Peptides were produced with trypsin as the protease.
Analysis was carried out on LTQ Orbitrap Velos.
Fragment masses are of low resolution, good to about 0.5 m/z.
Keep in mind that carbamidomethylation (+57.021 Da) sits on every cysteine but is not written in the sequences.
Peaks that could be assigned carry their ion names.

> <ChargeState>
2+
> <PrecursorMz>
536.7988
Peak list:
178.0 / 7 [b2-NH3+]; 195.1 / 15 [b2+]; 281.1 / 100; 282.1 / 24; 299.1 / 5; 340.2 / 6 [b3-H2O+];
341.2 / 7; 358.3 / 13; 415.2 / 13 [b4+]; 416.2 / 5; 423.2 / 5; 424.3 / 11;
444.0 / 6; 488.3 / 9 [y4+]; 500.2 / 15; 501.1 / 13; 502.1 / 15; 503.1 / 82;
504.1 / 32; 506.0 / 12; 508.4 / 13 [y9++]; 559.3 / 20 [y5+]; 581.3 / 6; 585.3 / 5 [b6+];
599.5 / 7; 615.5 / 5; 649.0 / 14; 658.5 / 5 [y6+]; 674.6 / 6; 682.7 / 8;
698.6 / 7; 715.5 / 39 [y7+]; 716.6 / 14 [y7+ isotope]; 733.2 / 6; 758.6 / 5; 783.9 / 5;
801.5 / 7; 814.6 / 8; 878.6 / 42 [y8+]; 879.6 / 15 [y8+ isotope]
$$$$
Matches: {"GHYGVALLSR": 0.99}
Intensity explained: 32%
Bond coverage: 6 of 9
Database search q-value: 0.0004
Precursor neutral mass: 1071.583 Da
Stretches of unproven order: L7-R10